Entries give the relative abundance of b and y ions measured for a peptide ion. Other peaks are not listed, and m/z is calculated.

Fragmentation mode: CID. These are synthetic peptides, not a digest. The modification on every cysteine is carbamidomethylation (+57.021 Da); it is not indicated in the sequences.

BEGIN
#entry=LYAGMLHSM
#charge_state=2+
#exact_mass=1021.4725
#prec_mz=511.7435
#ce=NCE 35
Product m/z    rel_int        annotation
237.090        200            y(2)
277.155        3601           b(2)
348.192        1000           b(3)
374.149        600            y(3)
405.213        200            b(4)
437.218        300            b(8)^2
455.202        500            y(8)^2
487.233        1000           y(4)
536.254        600            b(5)
618.274        400            y(5)
649.338        400            b(6)
675.295        2400           y(6)
746.332        10000          y(7)
786.397        300            b(7)
873.429        200            b(8)
909.396        500            y(8)
END

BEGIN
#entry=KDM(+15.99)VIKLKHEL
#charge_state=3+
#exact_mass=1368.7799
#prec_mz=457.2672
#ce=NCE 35
Product m/z    rel_int        annotation
244.129        1740           b(2)
261.145        435            y(2)
320.195        2174           y(5)^2
384.242        1305           y(6)^2
391.165        1740           b(3)
398.203        4348           y(3)
422.752        870            b(7)^2
440.784        1305           y(7)^2
486.799        2610           b(8)^2
490.233        1305           b(4)
526.298        1740           y(4)
555.329        3479           b(9)^2
563.836        3044           y(9)^2
603.317        1305           b(5)
619.850        6523           b(10)^2
621.350        10000          y(10)^2
639.382        2174           y(5)
731.412        435            b(6)
767.477        870            y(6)
844.496        435            b(7)
END

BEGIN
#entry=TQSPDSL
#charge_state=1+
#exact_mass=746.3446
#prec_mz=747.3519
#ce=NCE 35
Product m/z    rel_int        annotation
230.114        200            b(2)
317.146        500            b(3)
414.198        100            b(4)
431.214        8398           y(4)
518.246        10000          y(5)
529.225        800            b(5)
616.257        2000           b(6)
END

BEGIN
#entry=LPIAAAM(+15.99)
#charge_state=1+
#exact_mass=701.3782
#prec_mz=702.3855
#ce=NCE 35
Product m/z    rel_int        annotation
211.144        200            b(2)
237.090        300            y(2)
308.127        100            y(3)
324.228        700            b(3)
379.165        100            y(4)
395.265        1200           b(4)
466.302        6499           b(5)
492.249        600            y(5)
537.340        10000          b(6)
589.301        200            y(6)
END

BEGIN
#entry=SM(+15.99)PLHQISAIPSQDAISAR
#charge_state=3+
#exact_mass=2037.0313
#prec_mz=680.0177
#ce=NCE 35
Product m/z    rel_int        annotation
333.188        500            y(3)
446.272        400            y(4)
455.726        100            b(8)^2
472.743        8301           y(9)^2
491.245        3501           b(9)^2
517.309        200            y(5)
529.285        600            y(10)^2
547.787        7900           b(10)^2
582.270        100            b(5)
596.313        300            b(11)^2
608.320        200            y(12)^2
632.336        400            y(6)
639.829        200            b(12)^2
703.858        100            b(13)^2
760.395        400            y(7)
761.372        300            b(14)^2
797.421        600            y(15)^2
823.413        100            b(7)
847.427        500            y(8)
853.433        1300           b(16)^2
896.949        300            b(17)^2
902.489        400            y(17)^2
910.445        300            b(8)
932.467        200            b(18)^2
944.480        10000          y(9)
981.482        1700           b(9)
1057.564       200            y(10)
1094.566       3601           b(10)
END

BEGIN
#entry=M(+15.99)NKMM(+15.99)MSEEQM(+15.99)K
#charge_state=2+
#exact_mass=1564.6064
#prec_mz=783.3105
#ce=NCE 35
Product m/z    rel_int        annotation
521.221        3999           b(4)
551.249        3999           y(4)
588.724        3999           y(9)^2
652.771        3999           y(10)^2
668.256        2000           b(5)
710.258        6001           b(11)^2
767.324        3999           y(6)
898.365        3999           y(7)
1015.372       3999           b(8)
1045.400       6001           y(8)
1144.414       3999           b(9)
1176.440       10000          y(9)
END

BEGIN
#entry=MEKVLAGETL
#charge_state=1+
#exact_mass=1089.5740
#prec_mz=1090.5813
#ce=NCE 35
Product m/z    rel_int        annotation
389.185        500            b(3)
488.254        1500           b(4)
490.251        200            y(5)
601.338        3799           b(5)
603.335        1600           y(6)
672.375        6001           b(6)
702.403        1000           y(7)
729.396        1801           b(7)
830.498        2800           y(8)
858.439        10000          b(8)
959.541        7300           y(9)
END

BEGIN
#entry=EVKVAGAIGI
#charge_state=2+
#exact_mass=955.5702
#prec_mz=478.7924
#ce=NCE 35
Product m/z    rel_int        annotation
189.123        10000          y(2)
229.118        339            b(2)
302.207        6270           y(3)
357.213        339            b(3)
364.737        508            y(8)^2
373.245        678            y(4)
384.734        678            b(8)^2
413.245        3052           b(9)^2
430.266        4746           y(5)
456.282        1017           b(4)
501.303        1694           y(6)
527.319        1017           b(5)
600.372        847            y(7)
655.377        1187           b(7)
728.466        1864           y(8)
768.461        4067           b(8)
825.483        2034           b(9)
END

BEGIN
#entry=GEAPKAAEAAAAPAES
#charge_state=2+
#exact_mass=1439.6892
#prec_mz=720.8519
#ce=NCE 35
Product m/z    rel_int        annotation
235.092        200            y(2)
258.108        100            b(3)
403.182        5400           y(4)
448.727        100            b(10)^2
474.219        2400           y(5)
483.256        100            b(5)
484.246        300            b(11)^2
519.764        600            b(12)^2
545.257        700            y(6)
554.293        200            b(6)
568.291        200            b(13)^2
592.301        900            y(13)^2
603.809        600            b(14)^2
616.294        700            y(7)
625.330        600            b(7)
627.820        600            y(14)^2
668.331        4900           b(15)^2
687.331        700            y(8)
692.341        1801           y(15)^2
754.373        500            b(8)
816.373        200            y(9)
825.410        600            b(9)
887.411        300            y(10)
896.447        1300           b(10)
958.448        100            y(11)
967.484        3000           b(11)
1038.521       10000          b(12)
1206.611       300            b(14)
END

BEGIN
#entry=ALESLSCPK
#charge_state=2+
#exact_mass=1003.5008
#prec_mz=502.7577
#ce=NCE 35
Product m/z    rel_int        annotation
185.128        2800           b(2)
244.166        1100           y(2)
314.171        1899           b(3)
401.203        2500           b(4)
404.196        4800           y(3)
410.697        2900           y(7)^2
467.239        1100           y(8)^2
491.228        10000          y(4)
514.287        3000           b(5)
601.319        2500           b(6)
604.312        1801           y(5)
691.344        6499           y(6)
761.350        1000           b(7)
820.387        9399           y(7)
858.403        100            b(8)
END

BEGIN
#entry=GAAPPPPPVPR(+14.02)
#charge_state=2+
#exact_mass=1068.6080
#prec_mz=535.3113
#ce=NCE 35
Product m/z    rel_int        annotation
297.156        200            b(4)
387.237        100            y(7)^2
435.763        10000          y(8)^2
471.282        1200           y(9)^2
491.261        100            b(6)
506.801        200            y(10)^2
773.467        400            y(7)
870.520        100            y(8)
END